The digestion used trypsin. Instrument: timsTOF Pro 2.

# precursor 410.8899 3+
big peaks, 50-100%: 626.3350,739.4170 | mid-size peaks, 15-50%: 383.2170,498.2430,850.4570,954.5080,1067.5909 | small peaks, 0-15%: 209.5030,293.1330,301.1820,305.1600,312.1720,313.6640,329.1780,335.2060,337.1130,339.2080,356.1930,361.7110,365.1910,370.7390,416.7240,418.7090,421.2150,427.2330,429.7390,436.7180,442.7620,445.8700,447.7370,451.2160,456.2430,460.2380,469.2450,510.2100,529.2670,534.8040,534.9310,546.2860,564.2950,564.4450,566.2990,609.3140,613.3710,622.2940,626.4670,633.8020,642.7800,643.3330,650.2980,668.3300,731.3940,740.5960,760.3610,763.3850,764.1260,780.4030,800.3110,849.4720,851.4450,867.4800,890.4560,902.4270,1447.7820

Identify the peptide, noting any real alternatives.
  YLSQLKDAHR 99%

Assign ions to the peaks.
305.1600,y5-NH3++
312.1720,y2
329.1780,internal LSQ
383.2170,y3
469.2450,y8-NH3++
498.2430,y4
609.3140,y5-NH3
626.3350,y5
739.4170,y6
849.4720,y7-H2O
850.4570,y7-NH3
867.4800,y7
954.5080,y8
1067.5909,y9

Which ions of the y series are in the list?
y2, y3, y4, y5, y6, y7, y8 and y9.

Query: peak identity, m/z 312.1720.
m/z 312.1720: y2, the last 2 residues (HR), charge 1+.

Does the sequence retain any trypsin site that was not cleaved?
1 altogether: after K6.

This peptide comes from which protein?
Coatomer subunit epsilon (COPE, O14579), residues 273 to 282.